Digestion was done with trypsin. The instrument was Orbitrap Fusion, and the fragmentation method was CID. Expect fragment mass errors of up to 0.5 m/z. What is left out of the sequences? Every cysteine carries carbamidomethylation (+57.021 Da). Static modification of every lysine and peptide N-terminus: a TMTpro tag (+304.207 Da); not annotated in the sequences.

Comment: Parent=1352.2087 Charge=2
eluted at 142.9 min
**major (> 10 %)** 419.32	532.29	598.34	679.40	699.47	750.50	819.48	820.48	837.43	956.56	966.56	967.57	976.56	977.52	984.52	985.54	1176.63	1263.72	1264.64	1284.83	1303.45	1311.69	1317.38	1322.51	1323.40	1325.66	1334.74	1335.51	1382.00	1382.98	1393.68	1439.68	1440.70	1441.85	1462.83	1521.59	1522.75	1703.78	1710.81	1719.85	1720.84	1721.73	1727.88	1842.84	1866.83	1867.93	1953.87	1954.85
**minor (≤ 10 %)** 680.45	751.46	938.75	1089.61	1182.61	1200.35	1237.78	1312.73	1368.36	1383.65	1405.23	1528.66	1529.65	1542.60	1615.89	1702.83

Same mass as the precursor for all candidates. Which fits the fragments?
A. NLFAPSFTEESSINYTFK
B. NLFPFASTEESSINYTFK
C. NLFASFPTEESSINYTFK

(C)
Looking at matched b and y ions, we get 17 for A, 14 for B and 20 for C.

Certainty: very strong
Assignments:
- b1, 419.32
- b2, 532.29
- y2, 598.34
- b3, 679.40
- y3, 699.47
- b4, 750.50
- b4 isotope, 751.46
- b5-18, 819.48
- b5, 837.43
- a6, 956.56
- b6-18, 966.56
- y5, 976.56
- b6, 984.52
- b6 isotope, 985.54
- y6, 1089.61
- y7, 1176.63
- b8, 1182.61
- y8, 1263.72
- b9, 1311.69
- b9 isotope, 1312.73
- b10, 1440.70
- y12-17, 1702.83
- y12-17 isotope, 1703.78
- b13-17, 1710.81
- y12, 1719.85
- b13, 1727.88
- y13, 1866.83
- y13 isotope, 1867.93
- y14, 1953.87
- y14 isotope, 1954.85